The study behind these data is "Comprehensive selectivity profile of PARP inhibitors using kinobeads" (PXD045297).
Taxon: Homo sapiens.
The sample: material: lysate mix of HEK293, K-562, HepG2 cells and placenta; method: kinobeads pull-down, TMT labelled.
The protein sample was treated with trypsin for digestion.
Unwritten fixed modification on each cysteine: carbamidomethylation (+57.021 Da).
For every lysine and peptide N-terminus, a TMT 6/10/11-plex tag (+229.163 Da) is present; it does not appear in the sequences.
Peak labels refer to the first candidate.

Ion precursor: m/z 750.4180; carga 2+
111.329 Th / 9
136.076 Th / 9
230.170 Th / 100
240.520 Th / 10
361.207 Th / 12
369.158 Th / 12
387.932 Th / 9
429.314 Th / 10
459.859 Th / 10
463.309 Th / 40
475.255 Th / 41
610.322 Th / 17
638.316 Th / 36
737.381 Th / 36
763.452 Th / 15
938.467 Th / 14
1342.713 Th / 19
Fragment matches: 136.076 is Imm-Y, 230.170 is intact tag, 361.207 is b1, 463.309 is y2, 475.255 is b2, 610.322 is a3, 638.316 is b3, 737.381 is b4, 763.452 is y5, 938.467 is b6
Best match: MNYVSNVSK
Assignment confidence: near certain, 99%
Modifications: only the fixed ones
Share of listed intensity explained: 80%
Source protein: Tyrosine-protein kinase Fer (FER, P16591)
Residues: 61-69
Taxon: Homo sapiens
Measured neutral mass: 1498.821 Da
Termini: one end was not made by the enzyme
Order not fixed by the main ion series: S5-N6, S8-K9